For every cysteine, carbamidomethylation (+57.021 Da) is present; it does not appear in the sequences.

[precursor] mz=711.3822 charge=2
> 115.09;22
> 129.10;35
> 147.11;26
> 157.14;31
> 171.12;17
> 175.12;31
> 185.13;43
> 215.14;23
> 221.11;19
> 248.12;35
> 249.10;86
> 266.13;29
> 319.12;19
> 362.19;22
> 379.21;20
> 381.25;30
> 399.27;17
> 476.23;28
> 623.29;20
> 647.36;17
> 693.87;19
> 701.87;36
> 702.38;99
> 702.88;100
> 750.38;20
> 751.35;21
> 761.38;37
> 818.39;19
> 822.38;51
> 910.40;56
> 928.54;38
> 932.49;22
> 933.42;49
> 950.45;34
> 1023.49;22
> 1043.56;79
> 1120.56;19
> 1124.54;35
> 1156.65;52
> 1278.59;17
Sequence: AIITICSTGEGTAK
Probability correct: 0.90
Modifications: only the fixed ones; Formula: C59H104N16O22S; Calculated mass: 1420.7232 Da; Error: +18.7 ppm; Backbone bonds with an ion: 6 of 13
Fragment matches: {"y1-H2O": 129.10, "y1": 147.11, "a2": 157.14, "b2": 185.13, "b4-H2O": 381.25, "b4": 399.27, "y8": 750.38, "y9": 910.40, "y10": 1023.49, "y11": 1124.54}
Probably co-isolated: ATEGLQAQFGEDR/2 at m/z 711.35, with y1 175.12, y5 623.29, y7 822.38, y8 950.45, y10 1120.56

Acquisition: Sample conditions: material: bacterial cells; medium: meat simulation medium; time: exponential growth phase. Digestion was done with trypsin. The instrument in this experiment was Q Exactive HF-X; ions were fragmented by HCD.